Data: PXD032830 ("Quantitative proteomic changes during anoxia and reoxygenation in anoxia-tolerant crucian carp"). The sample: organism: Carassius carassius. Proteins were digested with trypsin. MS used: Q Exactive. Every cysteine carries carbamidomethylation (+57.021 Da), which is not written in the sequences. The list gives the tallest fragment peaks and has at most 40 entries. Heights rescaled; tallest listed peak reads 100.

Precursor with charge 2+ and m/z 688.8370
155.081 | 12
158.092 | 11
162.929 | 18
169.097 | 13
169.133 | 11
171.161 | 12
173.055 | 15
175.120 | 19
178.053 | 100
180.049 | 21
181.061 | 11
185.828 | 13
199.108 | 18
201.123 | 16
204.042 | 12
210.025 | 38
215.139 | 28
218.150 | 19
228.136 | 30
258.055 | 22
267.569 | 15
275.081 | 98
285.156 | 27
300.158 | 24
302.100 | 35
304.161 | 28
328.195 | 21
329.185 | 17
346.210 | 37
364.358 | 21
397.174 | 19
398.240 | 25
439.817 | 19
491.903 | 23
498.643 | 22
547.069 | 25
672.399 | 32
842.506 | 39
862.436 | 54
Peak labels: [(218.150, "y2 +AK"), (346.210, "y3 +Q"), (672.399, "y6 +NLV"), (842.506, "y8 +GI"), (275.081, "b2 +NC"), (201.123, "y2-NH3"), (329.185, "y3-NH3"), (328.195, "y6-NH3++"), (258.055, "b2-NH3"), (285.156, "internal-GIN"), (300.158, "internal-EGI"), (398.240, "internal-GINL")]
Suggested sequence: NCMEGINLVQAK (confidence 0.45); else NCMEGLNLVQAK (confidence 0.45)
The I/L forms fit the peaks equally well.
Precursor neutral mass: 1375.659 Da